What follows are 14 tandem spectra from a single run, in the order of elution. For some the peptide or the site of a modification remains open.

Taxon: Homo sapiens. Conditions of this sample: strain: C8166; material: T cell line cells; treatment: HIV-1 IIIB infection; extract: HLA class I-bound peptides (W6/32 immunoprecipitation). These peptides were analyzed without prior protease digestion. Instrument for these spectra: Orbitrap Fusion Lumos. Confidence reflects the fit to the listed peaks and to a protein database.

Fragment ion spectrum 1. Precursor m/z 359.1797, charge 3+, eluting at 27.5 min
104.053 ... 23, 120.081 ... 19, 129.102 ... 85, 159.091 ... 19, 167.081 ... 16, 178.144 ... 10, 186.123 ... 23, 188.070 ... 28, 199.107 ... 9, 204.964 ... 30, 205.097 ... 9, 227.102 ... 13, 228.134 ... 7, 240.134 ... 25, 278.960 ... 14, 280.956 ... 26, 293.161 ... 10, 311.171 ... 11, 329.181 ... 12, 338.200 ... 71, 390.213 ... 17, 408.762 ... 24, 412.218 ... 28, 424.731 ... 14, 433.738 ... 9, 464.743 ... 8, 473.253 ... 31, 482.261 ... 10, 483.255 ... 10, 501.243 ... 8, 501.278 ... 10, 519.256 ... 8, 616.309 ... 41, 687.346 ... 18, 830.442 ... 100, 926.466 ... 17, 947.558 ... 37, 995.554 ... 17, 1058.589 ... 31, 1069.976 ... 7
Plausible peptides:
1. MEKAPEGKW, 99%
PTMs: none; Intensity explained: 18%
Peak assignments:
y5	616.31
immonium M	104.05
immonium W	159.09
y6	687.35
y3	390.21
y8-H2O	926.47
y1	205.10
y4	519.26
y4-H2O	501.24

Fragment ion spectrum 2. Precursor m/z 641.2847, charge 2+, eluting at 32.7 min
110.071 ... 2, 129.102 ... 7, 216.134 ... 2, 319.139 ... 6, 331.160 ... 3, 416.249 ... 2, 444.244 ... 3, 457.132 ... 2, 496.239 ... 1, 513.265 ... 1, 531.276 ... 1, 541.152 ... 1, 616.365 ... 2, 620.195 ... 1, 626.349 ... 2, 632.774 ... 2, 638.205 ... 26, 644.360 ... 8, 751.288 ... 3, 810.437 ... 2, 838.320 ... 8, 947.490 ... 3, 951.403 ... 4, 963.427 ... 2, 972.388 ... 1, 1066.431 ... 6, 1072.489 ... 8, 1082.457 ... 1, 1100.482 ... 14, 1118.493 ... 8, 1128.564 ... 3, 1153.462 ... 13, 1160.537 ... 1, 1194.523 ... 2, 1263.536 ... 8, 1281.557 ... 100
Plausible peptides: none found

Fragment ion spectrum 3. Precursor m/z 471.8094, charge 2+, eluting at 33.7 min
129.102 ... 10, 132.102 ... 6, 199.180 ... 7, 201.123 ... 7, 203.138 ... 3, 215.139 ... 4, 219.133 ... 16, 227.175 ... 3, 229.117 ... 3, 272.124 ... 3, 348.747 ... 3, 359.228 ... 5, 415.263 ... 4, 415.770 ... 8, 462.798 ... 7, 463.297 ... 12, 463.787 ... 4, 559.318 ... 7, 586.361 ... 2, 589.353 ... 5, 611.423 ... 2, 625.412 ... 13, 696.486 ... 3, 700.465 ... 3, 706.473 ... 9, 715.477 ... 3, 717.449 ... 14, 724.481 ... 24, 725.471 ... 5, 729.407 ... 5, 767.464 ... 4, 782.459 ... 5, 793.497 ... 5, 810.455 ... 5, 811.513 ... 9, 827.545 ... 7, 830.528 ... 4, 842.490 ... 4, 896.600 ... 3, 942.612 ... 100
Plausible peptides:
1. VQRIKVSL, 85%
2. something else, 15%
PTMs: none; Intensity explained: 63%
Peak assignments:
p	942.61
b6	724.48
y2	219.13
b5	625.41
p-NH3²⁺	463.30
b6-H2O	706.47
b7	811.51
p-H2O²⁺	462.80
y2-H2O	201.12
y1	132.10
b7-H2O	793.50
y4-NH3²⁺	215.14
y6	715.48
a6	696.49

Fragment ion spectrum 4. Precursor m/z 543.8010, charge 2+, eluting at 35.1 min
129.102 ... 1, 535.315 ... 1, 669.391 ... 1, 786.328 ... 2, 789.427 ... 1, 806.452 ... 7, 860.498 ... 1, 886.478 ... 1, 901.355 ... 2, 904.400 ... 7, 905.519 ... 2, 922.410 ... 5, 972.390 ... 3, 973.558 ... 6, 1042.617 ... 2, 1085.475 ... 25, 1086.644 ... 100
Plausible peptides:
1. KEGAVALHVY, 45%
2. KEGQLLHVY, 40%
3. something else, 15%
Peak assignments, taking the likeliest candidate:
b8	806.45
b9	905.52
b7	669.39
b8-NH3	789.43

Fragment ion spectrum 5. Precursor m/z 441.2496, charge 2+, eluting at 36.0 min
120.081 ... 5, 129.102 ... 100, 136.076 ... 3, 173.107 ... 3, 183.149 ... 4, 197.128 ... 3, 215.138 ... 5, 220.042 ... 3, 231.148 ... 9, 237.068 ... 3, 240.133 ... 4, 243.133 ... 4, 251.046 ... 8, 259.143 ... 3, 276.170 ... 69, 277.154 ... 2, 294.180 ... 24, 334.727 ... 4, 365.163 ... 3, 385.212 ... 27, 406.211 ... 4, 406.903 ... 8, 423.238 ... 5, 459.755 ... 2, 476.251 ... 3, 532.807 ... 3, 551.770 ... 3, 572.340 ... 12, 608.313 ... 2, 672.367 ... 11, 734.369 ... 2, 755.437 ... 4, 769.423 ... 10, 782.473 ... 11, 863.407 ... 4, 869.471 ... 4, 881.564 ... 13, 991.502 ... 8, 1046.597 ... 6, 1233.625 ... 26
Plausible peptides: unassigned

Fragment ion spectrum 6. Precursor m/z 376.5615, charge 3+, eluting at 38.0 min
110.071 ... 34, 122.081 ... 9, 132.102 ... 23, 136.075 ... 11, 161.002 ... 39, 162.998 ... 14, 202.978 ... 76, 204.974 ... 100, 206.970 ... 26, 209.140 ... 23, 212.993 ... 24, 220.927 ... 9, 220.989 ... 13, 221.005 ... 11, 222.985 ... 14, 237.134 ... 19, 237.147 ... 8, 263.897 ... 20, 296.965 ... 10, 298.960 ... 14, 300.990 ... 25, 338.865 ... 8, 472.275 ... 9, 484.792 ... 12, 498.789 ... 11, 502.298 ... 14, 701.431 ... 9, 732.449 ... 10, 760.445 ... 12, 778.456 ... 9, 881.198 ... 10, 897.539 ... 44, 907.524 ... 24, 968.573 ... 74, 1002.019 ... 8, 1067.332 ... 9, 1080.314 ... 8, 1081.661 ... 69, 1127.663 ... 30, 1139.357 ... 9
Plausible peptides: no peptide assigned

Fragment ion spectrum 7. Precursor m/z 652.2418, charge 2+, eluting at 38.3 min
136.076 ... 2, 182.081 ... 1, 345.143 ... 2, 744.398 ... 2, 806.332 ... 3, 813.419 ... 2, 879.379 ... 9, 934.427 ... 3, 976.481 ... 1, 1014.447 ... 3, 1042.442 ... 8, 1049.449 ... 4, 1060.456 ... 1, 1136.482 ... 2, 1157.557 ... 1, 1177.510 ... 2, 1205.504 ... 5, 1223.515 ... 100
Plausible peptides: unknown

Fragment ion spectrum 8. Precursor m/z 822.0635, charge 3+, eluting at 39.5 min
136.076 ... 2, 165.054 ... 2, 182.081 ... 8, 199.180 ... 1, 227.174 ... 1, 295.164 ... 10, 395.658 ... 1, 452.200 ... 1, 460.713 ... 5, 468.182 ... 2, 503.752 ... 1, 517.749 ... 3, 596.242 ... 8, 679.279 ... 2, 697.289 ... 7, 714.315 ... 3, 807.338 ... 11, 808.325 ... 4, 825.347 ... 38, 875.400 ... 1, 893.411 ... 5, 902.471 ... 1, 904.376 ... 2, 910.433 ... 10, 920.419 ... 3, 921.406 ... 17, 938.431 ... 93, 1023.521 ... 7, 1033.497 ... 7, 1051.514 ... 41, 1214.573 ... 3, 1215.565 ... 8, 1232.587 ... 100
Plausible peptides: unassigned

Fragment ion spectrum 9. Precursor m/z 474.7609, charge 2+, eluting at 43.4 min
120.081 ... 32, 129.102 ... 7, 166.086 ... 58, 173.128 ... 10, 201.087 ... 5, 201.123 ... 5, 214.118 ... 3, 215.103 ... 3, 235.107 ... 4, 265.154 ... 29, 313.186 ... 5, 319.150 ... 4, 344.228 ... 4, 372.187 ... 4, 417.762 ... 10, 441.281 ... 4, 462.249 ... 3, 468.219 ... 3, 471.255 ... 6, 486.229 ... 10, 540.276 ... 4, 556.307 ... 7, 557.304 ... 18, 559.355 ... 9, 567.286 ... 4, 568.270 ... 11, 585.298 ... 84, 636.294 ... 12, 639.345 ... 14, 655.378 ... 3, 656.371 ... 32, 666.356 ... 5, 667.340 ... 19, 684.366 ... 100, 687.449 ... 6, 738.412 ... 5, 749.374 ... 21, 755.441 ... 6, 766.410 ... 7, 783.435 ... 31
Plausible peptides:
1. GADKNVVVF, 95%
PTMs: none; Intensity explained: 77%
Peak assignments:
b7	684.37
b6	585.30
y1	166.09
a7	656.37
immonium F	120.08
b8	783.44
y2	265.15
b7-NH3	667.34
a6	557.30
b6-NH3	568.27
b5	486.23
b8-NH3	766.41
a8	755.44
int. NVV	313.19
b7-H2O	666.36
b4	372.19
int. KNVV	441.28
b5-NH3²⁺	235.11
b6-H2O	567.29
int. NV	214.12
b5-H2O	468.22

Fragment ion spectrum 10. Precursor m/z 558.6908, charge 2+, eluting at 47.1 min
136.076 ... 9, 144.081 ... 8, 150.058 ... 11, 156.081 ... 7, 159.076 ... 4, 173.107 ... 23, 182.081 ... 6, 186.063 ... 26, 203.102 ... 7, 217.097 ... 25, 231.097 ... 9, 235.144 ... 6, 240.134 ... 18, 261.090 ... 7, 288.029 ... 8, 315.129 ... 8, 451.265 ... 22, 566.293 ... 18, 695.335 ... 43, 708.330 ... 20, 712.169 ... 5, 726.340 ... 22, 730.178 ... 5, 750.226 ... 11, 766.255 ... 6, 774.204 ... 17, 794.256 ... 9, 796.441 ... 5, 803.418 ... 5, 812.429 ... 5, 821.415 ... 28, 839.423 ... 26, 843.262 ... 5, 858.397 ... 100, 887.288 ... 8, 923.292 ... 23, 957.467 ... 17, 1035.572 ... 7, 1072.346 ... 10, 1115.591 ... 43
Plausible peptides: none found
Part of the spectrum fits: GTVYEDLRY/2 at m/z 558.27, with b2 159.08, y1 182.08, y3 451.27, y4 566.29, y5 695.34, y6 858.40, y7 957.47

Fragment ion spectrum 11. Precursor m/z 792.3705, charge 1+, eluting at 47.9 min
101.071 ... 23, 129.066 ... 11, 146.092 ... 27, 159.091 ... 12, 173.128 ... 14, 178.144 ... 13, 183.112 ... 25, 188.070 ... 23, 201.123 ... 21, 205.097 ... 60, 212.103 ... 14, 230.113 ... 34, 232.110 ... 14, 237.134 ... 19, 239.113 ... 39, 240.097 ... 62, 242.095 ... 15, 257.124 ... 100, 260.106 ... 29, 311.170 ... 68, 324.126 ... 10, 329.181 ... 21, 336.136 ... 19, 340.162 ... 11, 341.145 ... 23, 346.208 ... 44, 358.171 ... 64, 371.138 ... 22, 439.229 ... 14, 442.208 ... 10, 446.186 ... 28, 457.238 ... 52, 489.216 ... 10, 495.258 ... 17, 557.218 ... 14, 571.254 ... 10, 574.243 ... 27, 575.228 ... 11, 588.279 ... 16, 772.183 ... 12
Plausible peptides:
1. VAASAGMW, 50%
2. ASGLQMW, 35%
Peak assignments, taking the likeliest candidate:
b4-H2O	311.17
y1	205.10
b6	457.24
int. AAS	230.11
int. AGM	260.11
y4-H2O	446.19
b4	329.18
y2	336.14
b7	588.28
b6-H2O	439.23
int. AAS-H2O	212.10
immonium W	159.09

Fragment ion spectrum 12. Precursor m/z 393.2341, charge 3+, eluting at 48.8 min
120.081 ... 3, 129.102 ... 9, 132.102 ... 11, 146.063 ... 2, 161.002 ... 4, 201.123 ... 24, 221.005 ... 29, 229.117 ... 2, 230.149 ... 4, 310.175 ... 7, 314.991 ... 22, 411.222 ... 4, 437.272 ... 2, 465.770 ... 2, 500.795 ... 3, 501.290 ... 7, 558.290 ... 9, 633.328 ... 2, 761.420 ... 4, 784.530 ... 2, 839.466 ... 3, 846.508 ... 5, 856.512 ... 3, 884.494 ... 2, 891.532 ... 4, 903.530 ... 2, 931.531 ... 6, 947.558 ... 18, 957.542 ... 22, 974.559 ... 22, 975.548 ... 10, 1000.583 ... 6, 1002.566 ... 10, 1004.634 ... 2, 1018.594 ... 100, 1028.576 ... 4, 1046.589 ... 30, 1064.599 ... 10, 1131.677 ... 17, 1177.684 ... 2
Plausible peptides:
1. [Acetyl]-MFRRKLTAL, 90%
PTMs: acetylation on the N-terminus; Intensity explained: 49%
Peak assignments:
a8	1018.59
b8	1046.59
b7-H2O	957.54
a7	947.56
y1	132.10
b7	975.55
b8-H2O	1028.58
b5	761.42
immonium F	120.08
b4	633.33
p	1177.68
y8	1004.63
a1	146.06

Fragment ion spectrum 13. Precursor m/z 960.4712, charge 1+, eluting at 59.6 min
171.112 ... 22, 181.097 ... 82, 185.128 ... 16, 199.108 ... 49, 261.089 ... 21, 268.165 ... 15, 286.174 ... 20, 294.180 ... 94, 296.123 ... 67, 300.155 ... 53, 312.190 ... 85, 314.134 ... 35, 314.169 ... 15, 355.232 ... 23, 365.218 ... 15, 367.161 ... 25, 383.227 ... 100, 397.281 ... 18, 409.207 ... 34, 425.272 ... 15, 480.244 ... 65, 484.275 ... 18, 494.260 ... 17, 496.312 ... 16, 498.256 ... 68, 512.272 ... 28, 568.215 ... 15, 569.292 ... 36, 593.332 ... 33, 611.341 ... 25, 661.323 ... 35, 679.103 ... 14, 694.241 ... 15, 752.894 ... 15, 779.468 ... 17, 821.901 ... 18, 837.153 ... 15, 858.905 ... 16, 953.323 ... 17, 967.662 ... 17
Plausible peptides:
1. IADPTLAEM, 90%
PTMs: none; Intensity explained: 59%
Peak assignments:
int. PTLA	383.23
int. PTL-H2O	294.18
int. PTL	312.19
b5	498.26
int. DPT-H2O	296.12
b5-H2O	480.24
b3	300.16
int. DPT	314.13
y6	661.32
b6-H2O	593.33
int. PTLAE	512.27
b6	611.34
y2-H2O	261.09
int. TLA	286.17
b2	185.13
int. LAE	314.17
int. TLA-H2O	268.17

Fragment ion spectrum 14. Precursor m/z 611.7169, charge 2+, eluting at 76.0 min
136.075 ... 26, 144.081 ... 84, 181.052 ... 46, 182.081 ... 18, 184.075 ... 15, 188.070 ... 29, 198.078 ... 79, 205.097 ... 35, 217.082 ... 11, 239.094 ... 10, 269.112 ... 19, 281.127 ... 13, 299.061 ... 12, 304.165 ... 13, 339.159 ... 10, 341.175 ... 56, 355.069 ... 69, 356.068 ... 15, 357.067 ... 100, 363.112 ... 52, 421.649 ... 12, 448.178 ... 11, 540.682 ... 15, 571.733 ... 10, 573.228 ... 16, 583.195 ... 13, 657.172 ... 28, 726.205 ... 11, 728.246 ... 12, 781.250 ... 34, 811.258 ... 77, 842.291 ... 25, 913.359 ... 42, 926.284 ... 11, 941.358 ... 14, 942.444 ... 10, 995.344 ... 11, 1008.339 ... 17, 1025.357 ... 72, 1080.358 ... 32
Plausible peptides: not identified